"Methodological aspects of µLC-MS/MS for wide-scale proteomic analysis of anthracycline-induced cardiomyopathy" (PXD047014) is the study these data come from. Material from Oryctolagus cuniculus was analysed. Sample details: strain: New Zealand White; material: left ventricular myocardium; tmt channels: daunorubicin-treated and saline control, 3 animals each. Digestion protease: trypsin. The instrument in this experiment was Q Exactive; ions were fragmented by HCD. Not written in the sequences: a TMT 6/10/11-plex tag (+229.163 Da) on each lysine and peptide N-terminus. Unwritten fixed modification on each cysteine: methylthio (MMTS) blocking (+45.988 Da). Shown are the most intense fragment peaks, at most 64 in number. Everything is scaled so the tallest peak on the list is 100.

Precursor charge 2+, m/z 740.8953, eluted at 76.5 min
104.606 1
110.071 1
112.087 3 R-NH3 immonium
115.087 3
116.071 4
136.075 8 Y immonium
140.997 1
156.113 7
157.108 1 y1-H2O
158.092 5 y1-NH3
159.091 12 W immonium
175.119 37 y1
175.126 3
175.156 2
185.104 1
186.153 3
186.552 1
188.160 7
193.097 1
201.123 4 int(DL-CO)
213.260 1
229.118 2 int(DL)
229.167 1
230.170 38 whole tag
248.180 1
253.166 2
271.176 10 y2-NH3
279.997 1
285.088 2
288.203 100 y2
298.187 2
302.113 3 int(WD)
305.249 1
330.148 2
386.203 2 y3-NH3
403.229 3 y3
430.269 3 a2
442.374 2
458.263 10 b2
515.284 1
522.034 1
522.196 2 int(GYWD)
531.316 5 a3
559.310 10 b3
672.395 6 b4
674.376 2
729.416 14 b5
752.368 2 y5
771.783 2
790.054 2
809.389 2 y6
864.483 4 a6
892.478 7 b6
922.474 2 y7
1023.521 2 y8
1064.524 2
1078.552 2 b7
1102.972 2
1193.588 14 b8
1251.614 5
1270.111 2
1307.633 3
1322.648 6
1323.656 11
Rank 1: PMTLGYWDLR [0.95]
Molecular formula: C66[13C]4H106N15[15N]O17S
Theoretical neutral mass: 1479.7747 Da
Intensity explained: 78%
Backbone bonds with an ion: 8 of 9